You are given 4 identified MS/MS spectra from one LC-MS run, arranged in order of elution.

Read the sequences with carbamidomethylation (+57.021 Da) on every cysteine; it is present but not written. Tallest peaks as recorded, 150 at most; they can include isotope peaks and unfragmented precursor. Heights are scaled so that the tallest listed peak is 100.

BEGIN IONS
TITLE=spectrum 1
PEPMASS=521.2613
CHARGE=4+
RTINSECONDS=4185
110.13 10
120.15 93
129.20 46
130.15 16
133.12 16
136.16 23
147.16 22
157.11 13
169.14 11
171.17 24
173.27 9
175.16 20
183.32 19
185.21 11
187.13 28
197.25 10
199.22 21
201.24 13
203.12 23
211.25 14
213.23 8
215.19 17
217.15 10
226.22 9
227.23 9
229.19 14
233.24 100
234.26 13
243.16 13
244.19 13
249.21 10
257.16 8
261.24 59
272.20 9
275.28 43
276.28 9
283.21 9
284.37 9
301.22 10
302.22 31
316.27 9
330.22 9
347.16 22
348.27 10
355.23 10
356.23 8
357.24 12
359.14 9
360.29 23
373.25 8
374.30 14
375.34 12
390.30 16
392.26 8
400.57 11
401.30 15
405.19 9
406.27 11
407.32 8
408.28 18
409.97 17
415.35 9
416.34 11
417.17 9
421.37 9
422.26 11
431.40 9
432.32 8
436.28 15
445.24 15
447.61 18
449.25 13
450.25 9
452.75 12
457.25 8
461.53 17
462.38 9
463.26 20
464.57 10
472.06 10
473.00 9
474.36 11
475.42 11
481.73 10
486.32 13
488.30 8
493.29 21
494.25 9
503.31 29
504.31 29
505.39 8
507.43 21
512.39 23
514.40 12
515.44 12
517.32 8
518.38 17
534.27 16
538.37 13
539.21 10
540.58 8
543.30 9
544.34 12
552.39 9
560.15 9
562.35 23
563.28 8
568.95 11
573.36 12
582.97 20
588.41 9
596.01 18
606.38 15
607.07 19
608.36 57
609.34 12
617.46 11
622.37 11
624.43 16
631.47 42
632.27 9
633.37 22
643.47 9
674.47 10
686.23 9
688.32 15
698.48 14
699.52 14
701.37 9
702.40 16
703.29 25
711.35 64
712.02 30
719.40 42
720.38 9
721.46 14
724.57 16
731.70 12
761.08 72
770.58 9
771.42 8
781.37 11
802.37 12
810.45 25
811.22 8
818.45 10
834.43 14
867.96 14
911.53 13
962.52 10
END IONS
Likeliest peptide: FLSDVVCADLKDPTMDKK - very high
Modifications: only the fixed ones
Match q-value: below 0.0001
Source protein: Uncharacterized protein (SPN3US_0032, G5DEC5)
Observed mass: 2081.016 Da
Fragment matches:
y1+ +K	147.16
y2+ +K	275.28
y3+ +D	390.30
y5+ +TM	622.37
y6+ +P	719.40
y7+ +D	834.43
y8+ +K	962.52
y9++ +L	538.37
y10++ +D	596.01
y11++ +A	631.47
y12++ +C	711.35
y13++ +V	761.08
y16++ +SDV	911.53
y16+++	608.36
b2+ +FL	261.24
b4+ +SD	463.26
b5+ +V	562.35
y1-H2O+	129.20
a2+	233.24
imm. F	120.15
b5+ isotope	563.28
y6+ isotope	720.38

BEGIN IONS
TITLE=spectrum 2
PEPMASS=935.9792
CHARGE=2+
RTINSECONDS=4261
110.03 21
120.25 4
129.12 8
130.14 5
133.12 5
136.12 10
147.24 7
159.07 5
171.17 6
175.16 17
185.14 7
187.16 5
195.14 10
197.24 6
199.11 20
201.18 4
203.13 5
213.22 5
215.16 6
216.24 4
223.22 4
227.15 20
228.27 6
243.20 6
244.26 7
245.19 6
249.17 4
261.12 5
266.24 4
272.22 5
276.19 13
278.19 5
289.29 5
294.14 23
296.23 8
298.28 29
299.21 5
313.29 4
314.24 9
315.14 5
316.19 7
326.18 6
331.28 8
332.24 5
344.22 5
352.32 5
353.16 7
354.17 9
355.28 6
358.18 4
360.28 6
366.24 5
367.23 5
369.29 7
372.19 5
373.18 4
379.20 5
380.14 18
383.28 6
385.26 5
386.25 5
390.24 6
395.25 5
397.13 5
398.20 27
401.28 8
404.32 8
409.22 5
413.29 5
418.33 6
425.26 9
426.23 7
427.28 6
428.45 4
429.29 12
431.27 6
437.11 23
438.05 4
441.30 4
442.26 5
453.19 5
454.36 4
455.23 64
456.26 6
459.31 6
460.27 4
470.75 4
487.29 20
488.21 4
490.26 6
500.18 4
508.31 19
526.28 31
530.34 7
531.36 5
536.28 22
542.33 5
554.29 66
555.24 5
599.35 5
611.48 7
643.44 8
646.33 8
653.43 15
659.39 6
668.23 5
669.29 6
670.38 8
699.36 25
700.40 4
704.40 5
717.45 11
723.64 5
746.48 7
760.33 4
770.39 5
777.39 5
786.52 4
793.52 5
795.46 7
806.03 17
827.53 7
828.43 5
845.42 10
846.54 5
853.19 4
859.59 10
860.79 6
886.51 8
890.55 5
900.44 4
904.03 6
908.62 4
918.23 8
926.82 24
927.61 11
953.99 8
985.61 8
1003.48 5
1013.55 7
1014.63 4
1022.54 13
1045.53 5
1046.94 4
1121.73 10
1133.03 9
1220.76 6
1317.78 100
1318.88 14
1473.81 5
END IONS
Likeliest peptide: EMHGVPVVYLSQLNER - very high
Modifications: none
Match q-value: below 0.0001
Observed mass: 1869.944 Da
Fragment matches:
y1+ +R	175.16
y3+ +NE	418.33
y4+ +L	531.36
y5+ +Q	659.39
y6+ +S	746.48
y7+ +L	859.59
y8+ +Y	1022.54
y9+ +V	1121.73
y10+ +V	1220.76
y11+ +P	1317.78
y13+ +GV	1473.81
y14++ +H	806.03
b2+ +EM	261.12
b3+ +H	398.20
b4+ +G	455.23
b5+ +V	554.29
b8++ +PVV	425.26
b2-H2O+	243.20
b3-H2O+	380.14
b4-H2O+	437.11
b5-H2O+	536.28
a5+	526.28
imm. H	110.03
imm. Y	136.12
b4-H2O+ isotope	438.05
b4+ isotope	456.26
b5+ isotope	555.24
y11+ isotope	1318.88

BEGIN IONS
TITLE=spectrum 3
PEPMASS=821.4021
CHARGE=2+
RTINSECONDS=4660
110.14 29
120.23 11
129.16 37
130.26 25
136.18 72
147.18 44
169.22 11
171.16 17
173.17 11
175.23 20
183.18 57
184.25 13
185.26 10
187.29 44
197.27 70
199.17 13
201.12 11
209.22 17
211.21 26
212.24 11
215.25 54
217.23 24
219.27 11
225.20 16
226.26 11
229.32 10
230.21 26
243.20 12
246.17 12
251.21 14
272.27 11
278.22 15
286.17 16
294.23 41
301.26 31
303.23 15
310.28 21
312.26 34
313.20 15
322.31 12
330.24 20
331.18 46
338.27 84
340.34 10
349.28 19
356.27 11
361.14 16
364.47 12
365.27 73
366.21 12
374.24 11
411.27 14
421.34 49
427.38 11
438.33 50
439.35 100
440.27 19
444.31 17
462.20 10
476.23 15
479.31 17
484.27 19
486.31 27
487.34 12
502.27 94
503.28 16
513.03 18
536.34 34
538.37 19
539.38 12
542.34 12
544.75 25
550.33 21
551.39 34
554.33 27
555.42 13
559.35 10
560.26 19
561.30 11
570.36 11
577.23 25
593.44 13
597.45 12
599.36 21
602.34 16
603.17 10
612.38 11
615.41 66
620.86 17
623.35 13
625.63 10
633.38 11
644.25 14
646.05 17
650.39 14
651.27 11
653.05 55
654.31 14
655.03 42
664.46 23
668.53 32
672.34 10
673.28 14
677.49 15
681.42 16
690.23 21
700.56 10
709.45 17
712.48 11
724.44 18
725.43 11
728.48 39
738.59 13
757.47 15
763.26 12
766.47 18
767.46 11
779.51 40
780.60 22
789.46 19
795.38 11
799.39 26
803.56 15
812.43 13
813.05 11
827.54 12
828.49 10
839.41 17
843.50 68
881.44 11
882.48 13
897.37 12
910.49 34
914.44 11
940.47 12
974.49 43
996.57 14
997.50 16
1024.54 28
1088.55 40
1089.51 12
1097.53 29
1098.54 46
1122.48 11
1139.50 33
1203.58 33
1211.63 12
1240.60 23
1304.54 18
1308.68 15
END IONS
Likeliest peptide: [-17.0265]-QILTDNMDILHAM[+15.9949]K - very high
Modifications: cyclisation to pyroglutamate on the N-terminus and oxidation on M13
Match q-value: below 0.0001
Observed mass: 1640.790 Da
Fragment matches:
y1+ +K	147.18
y2+ +M[+15.9949]	294.23
y3+ +A	365.27
y4+ +H	502.27
y5+ +L	615.41
y6+ +I	728.48
y7+ +D	843.50
y8+ +M	974.49
y9+ +N	1088.55
y10+ +D	1203.58
y11++ +T	653.05
b2+ +[-17.0265]-QI	225.20
b3+ +L	338.27
b4+ +T	439.35
b5+ +D	554.33
b7+ +NM	799.39
b8+ +D	914.44
y1-H2O+	129.16
y4-H2O+	484.27
b4-H2O+	421.34
b5-H2O+	536.34
b6-H2O+	650.39
a2+	197.27
a3+	310.28
a4+	411.27
precursor-H2O++	812.43
imm. H	110.14
y3+ isotope	366.21
b4+ isotope	440.27
y4+ isotope	503.28
b5+ isotope	555.42
y9+ isotope	1089.51

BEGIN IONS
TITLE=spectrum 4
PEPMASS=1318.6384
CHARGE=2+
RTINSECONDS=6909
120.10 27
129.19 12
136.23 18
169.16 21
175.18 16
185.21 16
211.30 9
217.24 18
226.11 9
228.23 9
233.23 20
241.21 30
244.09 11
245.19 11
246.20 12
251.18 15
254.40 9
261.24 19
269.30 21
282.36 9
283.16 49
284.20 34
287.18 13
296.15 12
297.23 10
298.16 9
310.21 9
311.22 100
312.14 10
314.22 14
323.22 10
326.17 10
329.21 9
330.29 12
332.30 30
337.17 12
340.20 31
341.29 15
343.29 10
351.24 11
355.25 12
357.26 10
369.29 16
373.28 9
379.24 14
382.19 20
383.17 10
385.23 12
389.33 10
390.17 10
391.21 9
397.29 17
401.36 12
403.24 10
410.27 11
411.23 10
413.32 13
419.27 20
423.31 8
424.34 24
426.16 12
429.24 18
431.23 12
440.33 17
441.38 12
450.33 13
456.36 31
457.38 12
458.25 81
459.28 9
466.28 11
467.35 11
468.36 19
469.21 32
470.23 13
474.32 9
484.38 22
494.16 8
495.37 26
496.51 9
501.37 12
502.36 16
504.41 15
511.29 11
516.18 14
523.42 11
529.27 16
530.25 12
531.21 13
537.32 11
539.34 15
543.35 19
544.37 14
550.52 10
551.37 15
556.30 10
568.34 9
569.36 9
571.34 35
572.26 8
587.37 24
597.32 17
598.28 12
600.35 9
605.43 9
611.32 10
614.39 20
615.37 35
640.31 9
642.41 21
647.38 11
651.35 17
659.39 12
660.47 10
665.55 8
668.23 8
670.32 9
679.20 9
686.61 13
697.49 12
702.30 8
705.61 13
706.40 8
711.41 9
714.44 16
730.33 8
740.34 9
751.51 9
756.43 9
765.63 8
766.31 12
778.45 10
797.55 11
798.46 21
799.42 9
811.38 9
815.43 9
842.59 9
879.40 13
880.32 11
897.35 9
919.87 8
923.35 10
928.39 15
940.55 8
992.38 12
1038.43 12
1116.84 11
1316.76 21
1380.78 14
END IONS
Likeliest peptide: FYFIAPDALAM[+15.9949]PQYILDM[+15.9949]LDEK - very high
Modifications: oxidation on M11 and oxidation on M18
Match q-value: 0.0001
Observed mass: 2635.262 Da
Fragment matches:
y4+	504.41
y5+ +M[+15.9949]	651.35
y6+ +D	766.31
y7+ +L	879.40
y8+ +I	992.38
y11+ +PQY	1380.78
b2+ +FY	311.22
b3+ +F	458.25
b4+ +I	571.34
b5+ +A	642.41
b9+	1038.43
y1-H2O+	129.19
b3-H2O+	440.33
a2+	283.16
a4+	543.35
a5+	614.39
a6+	711.41
imm. Y	136.23
b3+ isotope	459.28
b4+ isotope	572.26

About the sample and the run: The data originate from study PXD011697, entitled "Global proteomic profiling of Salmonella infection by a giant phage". Taxonomy: Salmonella phage SPN3US. The peptides come from proteins digested with trypsin. MS/MS acquired on Orbitrap Fusion Lumos. The fragment scans are low resolution (about ±0.5 m/z).